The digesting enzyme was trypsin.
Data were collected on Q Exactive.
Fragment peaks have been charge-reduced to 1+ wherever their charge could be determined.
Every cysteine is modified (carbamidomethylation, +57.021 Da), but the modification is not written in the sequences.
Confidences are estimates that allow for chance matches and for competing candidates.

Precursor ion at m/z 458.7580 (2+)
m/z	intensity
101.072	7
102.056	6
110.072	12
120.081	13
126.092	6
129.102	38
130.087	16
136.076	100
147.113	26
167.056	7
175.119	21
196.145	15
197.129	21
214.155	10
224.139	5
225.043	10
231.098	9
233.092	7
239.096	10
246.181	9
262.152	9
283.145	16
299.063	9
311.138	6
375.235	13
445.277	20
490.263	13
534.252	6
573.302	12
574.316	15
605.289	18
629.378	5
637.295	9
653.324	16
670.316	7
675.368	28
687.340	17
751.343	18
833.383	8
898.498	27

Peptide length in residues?
It has 8 residues.

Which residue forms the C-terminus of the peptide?
Lysine (K)

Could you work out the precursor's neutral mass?
915.501 Da, where the mass equals 2 times (m/z − 1.00728).

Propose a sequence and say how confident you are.
QLTEAQVK
P(correct): 99%

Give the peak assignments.
y1+ = 147.113, y2+ = 246.181, y4+ = 445.277, y5+ = 574.316, y6+ = 675.368, y1-H2O+ = 129.102, y1-NH3+ = 130.087, b2-H2O+ = 224.139, b6-H2O+ = 653.324, a1+ = 101.072, a2+ = 214.155, imm(E) = 102.056